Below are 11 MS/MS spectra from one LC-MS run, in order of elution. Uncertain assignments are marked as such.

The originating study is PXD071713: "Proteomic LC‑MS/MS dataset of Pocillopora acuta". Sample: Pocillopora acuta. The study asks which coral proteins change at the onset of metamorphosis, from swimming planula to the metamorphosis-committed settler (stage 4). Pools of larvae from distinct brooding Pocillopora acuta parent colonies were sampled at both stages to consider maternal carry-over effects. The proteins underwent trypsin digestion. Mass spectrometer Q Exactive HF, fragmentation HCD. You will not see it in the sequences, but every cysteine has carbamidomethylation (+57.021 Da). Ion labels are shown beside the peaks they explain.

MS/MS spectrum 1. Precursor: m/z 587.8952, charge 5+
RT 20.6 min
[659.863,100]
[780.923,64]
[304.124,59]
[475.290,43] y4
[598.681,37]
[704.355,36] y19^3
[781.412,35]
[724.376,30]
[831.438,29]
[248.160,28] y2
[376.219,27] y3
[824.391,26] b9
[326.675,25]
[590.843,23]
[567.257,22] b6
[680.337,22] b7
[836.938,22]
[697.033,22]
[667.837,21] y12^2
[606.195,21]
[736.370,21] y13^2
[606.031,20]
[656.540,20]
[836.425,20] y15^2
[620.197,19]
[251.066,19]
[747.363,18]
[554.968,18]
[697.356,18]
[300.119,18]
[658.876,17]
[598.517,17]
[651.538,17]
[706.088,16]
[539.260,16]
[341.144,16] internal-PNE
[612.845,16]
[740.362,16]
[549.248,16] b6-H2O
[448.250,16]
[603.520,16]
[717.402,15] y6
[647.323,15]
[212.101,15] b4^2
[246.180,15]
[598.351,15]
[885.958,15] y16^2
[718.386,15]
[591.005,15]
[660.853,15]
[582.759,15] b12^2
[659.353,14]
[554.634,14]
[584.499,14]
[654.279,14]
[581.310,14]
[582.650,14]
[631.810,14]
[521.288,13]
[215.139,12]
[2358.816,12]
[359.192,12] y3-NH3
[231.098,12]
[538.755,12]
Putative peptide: IDGHGSISGPNEVTVHKEDGSTEIVQTK via the M+1 peak [very likely]
Modifications: none; Molecular formula: C123H200N36O47; Calculated monoisotopic mass: 2933.4367 Da; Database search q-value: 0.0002; Protein match: Dihydrolipoyl dehydrogenase (pdam_00005065, A0A3M6T6I4)

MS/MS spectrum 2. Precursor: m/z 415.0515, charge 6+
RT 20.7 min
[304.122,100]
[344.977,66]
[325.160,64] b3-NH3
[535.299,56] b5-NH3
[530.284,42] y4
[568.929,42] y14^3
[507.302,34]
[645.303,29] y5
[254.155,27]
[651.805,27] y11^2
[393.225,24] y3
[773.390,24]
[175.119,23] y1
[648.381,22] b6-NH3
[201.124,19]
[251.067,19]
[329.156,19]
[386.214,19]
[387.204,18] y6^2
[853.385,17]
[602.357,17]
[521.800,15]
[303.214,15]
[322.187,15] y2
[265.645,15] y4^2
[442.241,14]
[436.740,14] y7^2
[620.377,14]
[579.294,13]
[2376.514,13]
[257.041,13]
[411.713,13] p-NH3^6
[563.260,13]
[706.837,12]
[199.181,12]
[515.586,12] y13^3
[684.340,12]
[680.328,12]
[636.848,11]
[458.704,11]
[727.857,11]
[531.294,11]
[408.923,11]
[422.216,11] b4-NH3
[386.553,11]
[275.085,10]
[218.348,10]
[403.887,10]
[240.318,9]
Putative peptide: QGRPILICNKGDEEVKDHAFR via the M+3 peak [likely]; or QGRPILICN[+0.9840]KGDEEVKDHAFR via the M+2 peak [long shot]
The extra dalton could be deamidation or an isotope peak.

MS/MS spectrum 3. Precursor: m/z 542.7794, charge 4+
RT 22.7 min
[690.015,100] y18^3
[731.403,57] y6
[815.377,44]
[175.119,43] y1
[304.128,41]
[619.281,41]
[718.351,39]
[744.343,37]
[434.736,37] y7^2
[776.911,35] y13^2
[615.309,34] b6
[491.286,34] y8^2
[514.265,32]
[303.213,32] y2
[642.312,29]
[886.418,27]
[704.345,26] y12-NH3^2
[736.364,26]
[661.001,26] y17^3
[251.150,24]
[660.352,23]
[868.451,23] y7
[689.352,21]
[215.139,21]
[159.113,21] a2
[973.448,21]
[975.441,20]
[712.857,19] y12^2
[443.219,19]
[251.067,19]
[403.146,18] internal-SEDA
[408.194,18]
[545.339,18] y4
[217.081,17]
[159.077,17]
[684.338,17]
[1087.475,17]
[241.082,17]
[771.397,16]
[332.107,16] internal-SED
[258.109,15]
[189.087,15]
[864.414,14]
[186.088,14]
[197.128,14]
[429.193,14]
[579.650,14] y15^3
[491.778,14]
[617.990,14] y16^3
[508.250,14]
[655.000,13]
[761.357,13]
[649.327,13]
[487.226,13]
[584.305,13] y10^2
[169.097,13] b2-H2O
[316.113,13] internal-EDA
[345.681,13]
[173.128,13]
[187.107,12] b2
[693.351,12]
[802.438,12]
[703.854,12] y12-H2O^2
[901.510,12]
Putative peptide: VSEDAIKQEADLHADIEKR via the M+1 peak [near certain]
Modifications: none; Molecular formula: C91H151N27O34; Calculated monoisotopic mass: 2166.0917 Da; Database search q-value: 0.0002; Protein match: PPM-type phosphatase domain-containing protein (PMEA_00022607, A0AAU9XEV5)

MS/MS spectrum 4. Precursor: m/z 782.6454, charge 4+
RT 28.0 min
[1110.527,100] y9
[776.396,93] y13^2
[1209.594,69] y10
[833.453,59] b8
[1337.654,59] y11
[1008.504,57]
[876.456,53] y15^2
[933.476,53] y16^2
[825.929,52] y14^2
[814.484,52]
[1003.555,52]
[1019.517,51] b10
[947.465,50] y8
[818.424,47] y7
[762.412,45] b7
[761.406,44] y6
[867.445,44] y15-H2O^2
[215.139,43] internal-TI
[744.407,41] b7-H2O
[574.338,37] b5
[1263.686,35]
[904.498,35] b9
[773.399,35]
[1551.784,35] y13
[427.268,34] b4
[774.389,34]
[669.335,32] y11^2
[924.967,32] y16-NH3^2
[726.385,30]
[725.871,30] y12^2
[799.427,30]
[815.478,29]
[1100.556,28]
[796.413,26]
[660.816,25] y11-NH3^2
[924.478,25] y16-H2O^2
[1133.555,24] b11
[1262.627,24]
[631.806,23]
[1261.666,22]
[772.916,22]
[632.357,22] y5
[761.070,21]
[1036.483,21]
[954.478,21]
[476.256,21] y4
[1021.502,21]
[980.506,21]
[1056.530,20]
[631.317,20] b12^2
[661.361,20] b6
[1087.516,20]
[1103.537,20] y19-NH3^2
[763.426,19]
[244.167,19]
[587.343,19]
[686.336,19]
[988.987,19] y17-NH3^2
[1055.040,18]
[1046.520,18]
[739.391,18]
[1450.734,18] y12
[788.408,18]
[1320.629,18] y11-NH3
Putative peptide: KAQVFSTAADNQNTVTIQVYEGERPMTK via the M+1 peak [near certain]
Modifications: none; Molecular formula: C134H216N38O46S; Calculated monoisotopic mass: 3125.5452 Da; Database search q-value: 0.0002

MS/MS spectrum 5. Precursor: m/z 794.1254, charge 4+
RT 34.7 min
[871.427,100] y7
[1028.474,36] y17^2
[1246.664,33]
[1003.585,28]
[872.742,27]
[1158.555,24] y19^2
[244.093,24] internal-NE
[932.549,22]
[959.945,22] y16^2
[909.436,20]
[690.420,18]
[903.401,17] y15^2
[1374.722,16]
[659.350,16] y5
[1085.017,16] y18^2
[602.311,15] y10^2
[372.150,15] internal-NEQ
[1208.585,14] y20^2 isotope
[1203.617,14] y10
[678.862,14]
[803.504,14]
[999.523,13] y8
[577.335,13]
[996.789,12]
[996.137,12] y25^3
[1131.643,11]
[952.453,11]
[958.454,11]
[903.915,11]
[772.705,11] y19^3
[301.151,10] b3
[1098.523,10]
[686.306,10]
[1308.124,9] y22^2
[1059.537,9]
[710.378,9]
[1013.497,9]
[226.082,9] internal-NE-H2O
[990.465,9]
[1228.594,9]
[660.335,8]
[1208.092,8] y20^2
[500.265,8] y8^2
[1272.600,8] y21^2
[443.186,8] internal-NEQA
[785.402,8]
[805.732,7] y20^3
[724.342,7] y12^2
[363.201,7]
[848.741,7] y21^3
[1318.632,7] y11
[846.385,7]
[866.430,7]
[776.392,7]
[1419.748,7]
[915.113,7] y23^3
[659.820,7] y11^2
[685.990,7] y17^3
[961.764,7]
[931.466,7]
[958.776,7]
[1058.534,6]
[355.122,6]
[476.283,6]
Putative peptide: SVNEQAEVFLHLDNEEDGFKPDENQIR via the M+1 peak [very likely]
Modifications: none; Molecular formula: C136H206N38O50; Calculated monoisotopic mass: 3171.4745 Da; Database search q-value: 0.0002

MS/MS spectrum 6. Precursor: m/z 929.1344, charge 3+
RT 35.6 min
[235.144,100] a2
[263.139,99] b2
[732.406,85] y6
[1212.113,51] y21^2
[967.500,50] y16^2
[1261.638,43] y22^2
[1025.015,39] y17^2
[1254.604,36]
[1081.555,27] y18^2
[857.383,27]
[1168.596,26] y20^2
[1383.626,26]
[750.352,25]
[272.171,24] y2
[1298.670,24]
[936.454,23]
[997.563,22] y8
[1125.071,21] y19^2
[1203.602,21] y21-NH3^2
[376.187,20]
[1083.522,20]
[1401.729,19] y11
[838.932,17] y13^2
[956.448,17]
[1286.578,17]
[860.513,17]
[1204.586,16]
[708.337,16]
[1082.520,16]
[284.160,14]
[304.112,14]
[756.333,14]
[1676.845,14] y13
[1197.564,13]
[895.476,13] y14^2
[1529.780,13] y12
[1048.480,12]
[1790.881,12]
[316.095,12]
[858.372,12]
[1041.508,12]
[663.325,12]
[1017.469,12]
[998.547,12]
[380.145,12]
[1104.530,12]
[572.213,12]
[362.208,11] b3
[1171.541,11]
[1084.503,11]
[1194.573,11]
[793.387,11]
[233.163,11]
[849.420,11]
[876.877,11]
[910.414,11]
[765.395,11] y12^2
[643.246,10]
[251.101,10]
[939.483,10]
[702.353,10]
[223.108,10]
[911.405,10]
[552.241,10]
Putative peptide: YVVSSSLDGSLFQFQEHKPYTVPR via the M+1 peak [near certain]
Modifications: none; Molecular formula: C128H190N32O38; Calculated monoisotopic mass: 2783.3919 Da; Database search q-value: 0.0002

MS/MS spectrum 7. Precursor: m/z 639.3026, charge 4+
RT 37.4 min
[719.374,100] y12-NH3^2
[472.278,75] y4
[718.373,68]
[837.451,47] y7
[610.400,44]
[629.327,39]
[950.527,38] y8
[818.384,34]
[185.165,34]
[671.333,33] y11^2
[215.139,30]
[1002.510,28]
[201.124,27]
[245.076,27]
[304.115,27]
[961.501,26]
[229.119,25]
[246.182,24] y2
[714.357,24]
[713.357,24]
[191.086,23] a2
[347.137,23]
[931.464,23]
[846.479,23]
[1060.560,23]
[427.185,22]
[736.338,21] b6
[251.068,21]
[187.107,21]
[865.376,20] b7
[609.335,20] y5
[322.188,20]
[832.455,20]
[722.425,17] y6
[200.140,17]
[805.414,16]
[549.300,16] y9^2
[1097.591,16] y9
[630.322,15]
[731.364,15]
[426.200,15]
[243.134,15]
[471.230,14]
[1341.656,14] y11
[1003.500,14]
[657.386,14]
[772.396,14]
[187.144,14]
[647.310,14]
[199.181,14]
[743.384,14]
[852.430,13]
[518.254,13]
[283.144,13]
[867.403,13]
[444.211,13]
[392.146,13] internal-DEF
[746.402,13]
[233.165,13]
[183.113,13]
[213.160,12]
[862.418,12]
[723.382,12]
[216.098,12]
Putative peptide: SMKPYEEM[+15.9949]SIDEFLDLHPEVK via the M+1 peak [near certain]
Modifications: oxidation on M8; Molecular formula: C113H173N25O38S2; Calculated monoisotopic mass: 2552.1815 Da; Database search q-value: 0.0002; Protein match: ATP synthase subunit d, mitochondrial (PMEA_00025873, A0AAU9W1Z4)

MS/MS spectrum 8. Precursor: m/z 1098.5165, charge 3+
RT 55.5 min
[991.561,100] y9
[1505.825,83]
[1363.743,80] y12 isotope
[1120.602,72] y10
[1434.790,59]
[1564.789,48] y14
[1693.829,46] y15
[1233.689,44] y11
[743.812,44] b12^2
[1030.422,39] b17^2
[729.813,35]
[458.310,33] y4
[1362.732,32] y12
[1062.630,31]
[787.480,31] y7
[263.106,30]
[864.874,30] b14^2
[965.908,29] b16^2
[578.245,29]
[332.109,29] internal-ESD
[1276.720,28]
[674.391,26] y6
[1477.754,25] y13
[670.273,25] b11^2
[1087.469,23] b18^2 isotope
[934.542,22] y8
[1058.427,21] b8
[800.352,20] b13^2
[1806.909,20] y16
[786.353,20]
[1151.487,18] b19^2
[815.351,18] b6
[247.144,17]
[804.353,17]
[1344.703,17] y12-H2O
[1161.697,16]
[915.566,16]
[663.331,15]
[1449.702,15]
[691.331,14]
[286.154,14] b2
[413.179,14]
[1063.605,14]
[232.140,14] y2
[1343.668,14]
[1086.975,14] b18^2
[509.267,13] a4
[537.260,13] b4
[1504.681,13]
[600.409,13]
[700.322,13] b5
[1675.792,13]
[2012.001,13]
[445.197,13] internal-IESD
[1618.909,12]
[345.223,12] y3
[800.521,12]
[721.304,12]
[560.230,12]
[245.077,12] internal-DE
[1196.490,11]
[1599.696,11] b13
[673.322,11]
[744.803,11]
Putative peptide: VWNHYDQDHSGFIESDELEGFLTDLLGR via the M+1 peak [near certain]
Modifications: none; Molecular formula: C147H210N38O49; Calculated monoisotopic mass: 3291.5109 Da; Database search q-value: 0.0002

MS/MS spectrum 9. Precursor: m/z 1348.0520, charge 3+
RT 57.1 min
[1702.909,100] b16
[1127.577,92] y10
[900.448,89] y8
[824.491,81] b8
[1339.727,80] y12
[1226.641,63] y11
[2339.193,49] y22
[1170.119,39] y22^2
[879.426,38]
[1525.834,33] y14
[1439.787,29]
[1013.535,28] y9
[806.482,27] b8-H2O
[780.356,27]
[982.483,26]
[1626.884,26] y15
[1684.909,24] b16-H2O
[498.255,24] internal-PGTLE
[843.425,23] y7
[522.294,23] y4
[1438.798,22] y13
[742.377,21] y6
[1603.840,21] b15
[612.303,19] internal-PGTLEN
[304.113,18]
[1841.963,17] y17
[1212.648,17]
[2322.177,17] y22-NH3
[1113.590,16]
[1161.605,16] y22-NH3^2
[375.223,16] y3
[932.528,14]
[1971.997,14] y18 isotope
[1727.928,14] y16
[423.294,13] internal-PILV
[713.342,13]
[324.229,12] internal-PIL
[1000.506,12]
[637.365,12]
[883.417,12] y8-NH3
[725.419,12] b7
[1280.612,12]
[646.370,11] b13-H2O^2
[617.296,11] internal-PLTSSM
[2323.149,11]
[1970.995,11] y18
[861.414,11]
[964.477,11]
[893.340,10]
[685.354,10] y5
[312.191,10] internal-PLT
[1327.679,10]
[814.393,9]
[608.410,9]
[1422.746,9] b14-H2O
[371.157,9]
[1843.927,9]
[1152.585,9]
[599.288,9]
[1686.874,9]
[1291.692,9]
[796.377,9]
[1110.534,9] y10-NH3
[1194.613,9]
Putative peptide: ESGKPILVPLTSSMYVPGTLENTTSVLVNIGTGYFVEK via the M+1 peak [near certain]
Modifications: none; Molecular formula: C183H294N42O58S; Calculated monoisotopic mass: 4040.1068 Da; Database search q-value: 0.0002; Protein match: Prefoldin subunit 5 (pdam_00004873, A0A3M6TLX9)

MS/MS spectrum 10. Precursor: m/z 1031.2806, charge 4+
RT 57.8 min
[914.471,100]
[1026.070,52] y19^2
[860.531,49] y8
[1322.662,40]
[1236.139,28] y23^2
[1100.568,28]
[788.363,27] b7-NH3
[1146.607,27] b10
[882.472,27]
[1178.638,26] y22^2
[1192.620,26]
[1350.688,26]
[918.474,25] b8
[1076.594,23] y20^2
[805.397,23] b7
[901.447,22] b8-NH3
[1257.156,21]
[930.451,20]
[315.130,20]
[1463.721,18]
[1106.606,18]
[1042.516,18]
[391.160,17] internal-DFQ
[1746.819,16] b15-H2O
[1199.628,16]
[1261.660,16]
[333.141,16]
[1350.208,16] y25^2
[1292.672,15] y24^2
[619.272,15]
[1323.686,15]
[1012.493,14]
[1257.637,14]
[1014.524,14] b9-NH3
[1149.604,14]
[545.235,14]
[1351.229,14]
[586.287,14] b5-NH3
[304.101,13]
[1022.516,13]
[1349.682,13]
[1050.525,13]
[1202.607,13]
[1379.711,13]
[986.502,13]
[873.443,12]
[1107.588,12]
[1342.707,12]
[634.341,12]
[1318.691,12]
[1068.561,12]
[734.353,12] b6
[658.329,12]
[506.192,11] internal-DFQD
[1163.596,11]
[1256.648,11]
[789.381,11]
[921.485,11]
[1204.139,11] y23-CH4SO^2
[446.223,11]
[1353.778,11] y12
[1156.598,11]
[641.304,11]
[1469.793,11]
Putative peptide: FLLDNMAIIDFQDLDGM[+15.9949]TPLMAAVDKDHLPTAAFLLK via the M+2 peak [very likely]
Modifications: oxidation on M17; Molecular formula: C187H295N43O55S3; Calculated monoisotopic mass: 4119.0771 Da; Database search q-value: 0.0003; Protein match: Uncharacterized protein (pdam_00013787, A0A3M6UFL9)

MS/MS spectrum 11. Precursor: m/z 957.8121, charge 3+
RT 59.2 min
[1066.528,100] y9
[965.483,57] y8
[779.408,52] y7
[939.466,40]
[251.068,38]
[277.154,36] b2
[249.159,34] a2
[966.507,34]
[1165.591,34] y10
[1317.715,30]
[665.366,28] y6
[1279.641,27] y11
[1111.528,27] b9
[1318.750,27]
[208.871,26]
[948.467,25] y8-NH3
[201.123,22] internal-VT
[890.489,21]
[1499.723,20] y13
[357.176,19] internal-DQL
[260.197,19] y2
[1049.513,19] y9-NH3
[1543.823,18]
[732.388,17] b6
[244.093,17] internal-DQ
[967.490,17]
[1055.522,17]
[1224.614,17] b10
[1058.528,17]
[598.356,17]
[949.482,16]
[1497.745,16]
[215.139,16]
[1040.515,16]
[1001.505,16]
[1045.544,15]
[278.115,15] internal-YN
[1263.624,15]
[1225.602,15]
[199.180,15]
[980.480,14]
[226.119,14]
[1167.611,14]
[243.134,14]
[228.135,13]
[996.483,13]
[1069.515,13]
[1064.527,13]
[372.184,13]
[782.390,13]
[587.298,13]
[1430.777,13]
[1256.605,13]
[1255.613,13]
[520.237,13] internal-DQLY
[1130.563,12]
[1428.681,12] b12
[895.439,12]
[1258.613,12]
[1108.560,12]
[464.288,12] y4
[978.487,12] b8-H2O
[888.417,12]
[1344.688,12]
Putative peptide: YLVDQLYTDLFGYNVTWNSNGFLK via the M+1 peak [near certain]
Modifications: none; Molecular formula: C136H192N30O39; Calculated monoisotopic mass: 2869.3963 Da; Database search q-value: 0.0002